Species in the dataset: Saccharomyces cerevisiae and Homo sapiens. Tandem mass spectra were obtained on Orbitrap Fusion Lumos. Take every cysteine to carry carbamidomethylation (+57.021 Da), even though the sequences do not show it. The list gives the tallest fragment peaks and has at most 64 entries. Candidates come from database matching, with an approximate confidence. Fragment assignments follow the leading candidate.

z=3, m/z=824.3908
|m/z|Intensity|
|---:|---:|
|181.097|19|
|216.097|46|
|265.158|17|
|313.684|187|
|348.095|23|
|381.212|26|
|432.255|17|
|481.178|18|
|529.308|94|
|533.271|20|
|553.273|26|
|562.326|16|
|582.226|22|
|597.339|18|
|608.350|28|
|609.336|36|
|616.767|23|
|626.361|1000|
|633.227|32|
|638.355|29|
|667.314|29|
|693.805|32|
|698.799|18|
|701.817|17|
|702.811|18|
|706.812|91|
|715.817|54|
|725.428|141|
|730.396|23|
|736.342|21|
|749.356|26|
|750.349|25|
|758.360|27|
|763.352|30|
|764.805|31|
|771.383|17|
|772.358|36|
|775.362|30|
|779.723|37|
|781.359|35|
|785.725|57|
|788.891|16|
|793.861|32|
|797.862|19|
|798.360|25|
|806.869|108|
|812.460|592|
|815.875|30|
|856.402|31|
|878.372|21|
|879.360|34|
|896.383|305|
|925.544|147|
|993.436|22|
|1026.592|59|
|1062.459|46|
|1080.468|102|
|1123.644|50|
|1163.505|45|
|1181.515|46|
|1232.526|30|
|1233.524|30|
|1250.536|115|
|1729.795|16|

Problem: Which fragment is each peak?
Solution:
ion	m/z
y6	626.361
y8	812.460
b8	896.383
y6²⁺	313.684
y9	925.544
y7	725.428
b12-H3PO4	1250.536
b10	1080.468
y5	529.308
y10	1026.592
y11	1123.644
b10-H2O	1062.459
b11	1181.515
b2	216.097
b11-H2O	1163.505
y6-NH3	609.336
b7	781.359
b8-NH3	879.360
b14-H2O²⁺	764.805
b7-H2O	763.352
b6	667.314
y6-H2O	608.350
b5	553.273
int. SVPP	381.212
b9	993.436
b8-H2O	878.372
int. HNND	481.178
y5²⁺	265.158
y4	432.255
y11²⁺	562.326

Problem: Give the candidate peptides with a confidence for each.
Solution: TNVTHNNDPSTS[Phospho]PTISVPPGVTR [0.90]